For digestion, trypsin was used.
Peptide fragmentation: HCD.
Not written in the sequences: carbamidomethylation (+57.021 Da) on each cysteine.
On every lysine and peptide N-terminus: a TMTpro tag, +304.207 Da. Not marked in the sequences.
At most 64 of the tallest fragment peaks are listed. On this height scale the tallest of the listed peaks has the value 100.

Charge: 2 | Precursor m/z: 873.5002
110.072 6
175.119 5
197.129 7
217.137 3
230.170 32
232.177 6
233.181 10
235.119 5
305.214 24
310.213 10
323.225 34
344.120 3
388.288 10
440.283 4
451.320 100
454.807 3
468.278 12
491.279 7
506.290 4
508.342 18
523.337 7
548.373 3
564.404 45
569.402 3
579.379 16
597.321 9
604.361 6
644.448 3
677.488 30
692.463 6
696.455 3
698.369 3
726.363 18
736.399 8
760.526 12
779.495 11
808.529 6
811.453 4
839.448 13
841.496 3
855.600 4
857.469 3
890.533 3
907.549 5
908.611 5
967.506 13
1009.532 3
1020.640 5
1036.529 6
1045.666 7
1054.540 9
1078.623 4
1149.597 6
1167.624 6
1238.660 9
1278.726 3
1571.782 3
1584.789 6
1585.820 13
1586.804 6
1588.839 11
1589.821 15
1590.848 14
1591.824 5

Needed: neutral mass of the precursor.
1744.986 Da, found by subtracting 1.00728 from the m/z and multiplying the difference by 2.

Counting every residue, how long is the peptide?
It contains 10 residues.

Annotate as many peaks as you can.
{"451.320": "y1+ +K", "508.342": "y2+ +G", "579.379": "y3+ +A", "692.463": "y4+ +L", "779.495": "y5+ +S", "907.549": "y6+ +Q", "1020.640": "y7+ +L", "1278.726": "y9+ +EE", "468.278": "b1+ +Y", "597.321": "b2+ +E", "726.363": "b3+ +E", "839.448": "b4+ +L", "967.506": "b5+ +Q", "1054.540": "b6+ +S", "1167.624": "b7+ +L", "1238.660": "b8+ +A", "890.533": "y6-NH3+", "1036.529": "b6-H2O+", "440.283": "a1+", "698.369": "a3+", "811.453": "a4+", "305.214": "cleaved tag"}

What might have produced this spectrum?
YEELQSLAGK (0.99)

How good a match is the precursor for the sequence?
+0.1 ppm, based on a calculated m/z of 873.5001.

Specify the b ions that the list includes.
b1, b2, b3, b4, b5, b6, b7 and b8.

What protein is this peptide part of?
Keratin, type II cytoskeletal 8 (KRT8, P05787, Homo sapiens), residues 286 to 295.